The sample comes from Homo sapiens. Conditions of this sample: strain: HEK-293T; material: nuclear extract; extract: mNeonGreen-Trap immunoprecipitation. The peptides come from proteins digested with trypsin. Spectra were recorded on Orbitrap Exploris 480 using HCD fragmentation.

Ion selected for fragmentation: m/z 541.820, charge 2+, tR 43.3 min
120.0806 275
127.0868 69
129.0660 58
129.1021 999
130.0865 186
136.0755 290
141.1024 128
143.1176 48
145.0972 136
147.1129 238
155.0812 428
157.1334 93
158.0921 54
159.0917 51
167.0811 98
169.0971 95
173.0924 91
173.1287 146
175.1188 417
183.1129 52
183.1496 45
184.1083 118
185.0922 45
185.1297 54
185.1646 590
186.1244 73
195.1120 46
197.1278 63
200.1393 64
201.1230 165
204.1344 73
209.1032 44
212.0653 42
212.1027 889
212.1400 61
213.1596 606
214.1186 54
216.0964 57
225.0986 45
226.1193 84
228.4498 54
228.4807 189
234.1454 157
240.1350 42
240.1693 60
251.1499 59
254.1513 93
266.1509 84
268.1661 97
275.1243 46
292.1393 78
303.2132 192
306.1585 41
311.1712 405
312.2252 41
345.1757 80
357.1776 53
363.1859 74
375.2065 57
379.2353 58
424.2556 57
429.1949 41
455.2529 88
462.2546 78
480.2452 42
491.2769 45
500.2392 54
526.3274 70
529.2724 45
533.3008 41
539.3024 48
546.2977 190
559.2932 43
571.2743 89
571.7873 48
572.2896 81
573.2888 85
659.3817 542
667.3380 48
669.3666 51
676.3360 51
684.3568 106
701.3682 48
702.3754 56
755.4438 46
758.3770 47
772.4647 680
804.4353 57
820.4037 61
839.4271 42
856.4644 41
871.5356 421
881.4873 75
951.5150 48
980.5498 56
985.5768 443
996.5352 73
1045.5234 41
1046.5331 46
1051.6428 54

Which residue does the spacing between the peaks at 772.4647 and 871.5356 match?
gap=99.0709; residue=valine (V); residue mass=99.0684

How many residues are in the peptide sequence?
A total of 9 residues.

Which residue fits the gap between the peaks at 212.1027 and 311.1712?
Peak-to-peak difference 99.0685; matches valine (V), residue mass 99.0684.

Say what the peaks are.
212.1027: b2
772.4647: y6
659.3817: y5
985.5768: y8
871.5356: y7
175.1188: y1
311.1712: b3
303.2132: y2
546.2977: y4
184.1083: a2
424.2556: b4
158.0921: y1-NH3
357.1776: internal INE
755.4438: y6-NH3
529.2724: y4-NH3
533.3008: p-NH3^2+

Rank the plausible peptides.
PNVIINEKR
Match probability: 99%